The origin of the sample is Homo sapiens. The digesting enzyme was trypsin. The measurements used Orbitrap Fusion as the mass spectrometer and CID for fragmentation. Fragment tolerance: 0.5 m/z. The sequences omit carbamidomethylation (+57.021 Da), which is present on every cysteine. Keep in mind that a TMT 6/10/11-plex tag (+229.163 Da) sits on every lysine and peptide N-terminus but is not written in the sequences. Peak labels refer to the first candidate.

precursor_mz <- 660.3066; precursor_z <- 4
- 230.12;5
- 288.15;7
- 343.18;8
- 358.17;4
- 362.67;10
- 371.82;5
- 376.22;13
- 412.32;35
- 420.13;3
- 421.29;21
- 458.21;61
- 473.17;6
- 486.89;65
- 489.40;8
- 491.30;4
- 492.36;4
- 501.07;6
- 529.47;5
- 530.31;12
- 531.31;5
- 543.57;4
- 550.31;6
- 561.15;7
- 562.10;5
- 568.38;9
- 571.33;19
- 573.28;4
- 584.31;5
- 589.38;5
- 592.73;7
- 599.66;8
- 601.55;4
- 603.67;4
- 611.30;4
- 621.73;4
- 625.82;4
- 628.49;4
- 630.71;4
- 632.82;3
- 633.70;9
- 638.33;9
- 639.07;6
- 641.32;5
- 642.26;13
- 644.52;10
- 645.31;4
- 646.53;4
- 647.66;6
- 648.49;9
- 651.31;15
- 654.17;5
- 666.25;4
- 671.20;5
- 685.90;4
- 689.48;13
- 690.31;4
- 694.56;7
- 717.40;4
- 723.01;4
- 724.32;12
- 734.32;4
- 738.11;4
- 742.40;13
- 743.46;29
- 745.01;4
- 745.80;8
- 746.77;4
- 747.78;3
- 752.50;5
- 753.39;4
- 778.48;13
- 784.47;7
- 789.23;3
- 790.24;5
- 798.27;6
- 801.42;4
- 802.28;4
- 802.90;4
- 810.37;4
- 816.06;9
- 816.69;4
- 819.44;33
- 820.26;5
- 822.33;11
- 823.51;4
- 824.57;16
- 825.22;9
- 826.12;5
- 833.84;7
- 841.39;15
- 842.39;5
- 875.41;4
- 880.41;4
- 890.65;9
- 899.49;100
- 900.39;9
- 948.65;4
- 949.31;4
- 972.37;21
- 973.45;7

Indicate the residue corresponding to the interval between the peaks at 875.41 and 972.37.
A difference of 96.96 is observed; it matches proline (P), residue mass 97.05.

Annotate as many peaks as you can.
288.15,y2 +LR
689.48,y5 +CQL
875.41,y7 +GE
972.37,y8 +P
486.89,y8²⁺
568.38,y9²⁺ +Y
819.44,y15²⁺
899.49,y16²⁺ +C
358.17,b2 +GA
584.31,b4 +PE
641.32,b5 +G
742.40,b6 +T
841.39,b7 +V
724.32,b6-H2O
743.46,b14-H2O²⁺
690.31,y5+i
842.39,b7+i
973.45,y8+i

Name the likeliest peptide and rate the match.
1. GAPEGTVCGSDGADYPGECQLLR | 0.99

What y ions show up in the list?
y2, y5, y7, y8, y9, y15 and y16.

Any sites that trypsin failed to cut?
No, none.